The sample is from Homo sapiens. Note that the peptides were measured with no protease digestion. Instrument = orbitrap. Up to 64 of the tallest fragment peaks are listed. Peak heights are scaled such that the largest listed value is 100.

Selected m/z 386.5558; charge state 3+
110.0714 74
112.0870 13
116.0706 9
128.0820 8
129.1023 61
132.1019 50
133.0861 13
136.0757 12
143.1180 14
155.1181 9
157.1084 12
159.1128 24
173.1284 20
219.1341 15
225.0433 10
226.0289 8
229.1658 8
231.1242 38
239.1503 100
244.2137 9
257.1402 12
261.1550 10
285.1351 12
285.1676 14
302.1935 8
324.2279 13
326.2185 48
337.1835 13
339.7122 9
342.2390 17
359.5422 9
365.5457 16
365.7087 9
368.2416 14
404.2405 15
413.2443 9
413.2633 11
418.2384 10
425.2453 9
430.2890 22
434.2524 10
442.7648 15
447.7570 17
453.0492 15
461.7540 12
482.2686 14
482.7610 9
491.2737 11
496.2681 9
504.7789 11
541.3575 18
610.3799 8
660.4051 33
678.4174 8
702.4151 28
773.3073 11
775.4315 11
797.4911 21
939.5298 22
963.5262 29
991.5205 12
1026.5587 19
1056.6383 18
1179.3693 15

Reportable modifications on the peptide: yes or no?
No, none.

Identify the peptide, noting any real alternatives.
RQKKHFNSL, probability 0.99

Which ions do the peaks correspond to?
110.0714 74 immonium H
112.0870 13 immonium R-NH3
116.0706 9 none
128.0820 8 none
129.1023 61 none
132.1019 50 y1
133.0861 13 none
136.0757 12 none
143.1180 14 none
155.1181 9 none
157.1084 12 none
159.1128 24 none
173.1284 20 none
219.1341 15 y2
225.0433 10 none
226.0289 8 none
229.1658 8 none
231.1242 38 none
239.1503 100 none
244.2137 9 none
257.1402 12 none
261.1550 10 none
285.1351 12 none
285.1676 14 b2
302.1935 8 none
324.2279 13 none
326.2185 48 none
337.1835 13 none
339.7122 9 b5²⁺
342.2390 17 none
359.5422 9 none
365.5457 16 none
365.7087 9 none
368.2416 14 none
404.2405 15 b6-H2O²⁺
413.2443 9 b6²⁺
413.2633 11 b3
418.2384 10 none
425.2453 9 none
430.2890 22 none
434.2524 10 none
442.7648 15 none
447.7570 17 none
453.0492 15 none
461.7540 12 b7-NH3²⁺
482.2686 14 none
482.7610 9 none
491.2737 11 none
496.2681 9 none
504.7789 11 b8-H2O²⁺
541.3575 18 b4
610.3799 8 none
660.4051 33 b5-H2O
678.4174 8 b5
702.4151 28 none
773.3073 11 none
775.4315 11 none
797.4911 21 none
939.5298 22 b7
963.5262 29 none
991.5205 12 none
1026.5587 19 b8
1056.6383 18 none
1179.3693 15 none

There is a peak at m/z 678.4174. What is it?
m/z 678.4174 is due to b5, that is, the first 5 residues (RQKKH), charge 1+.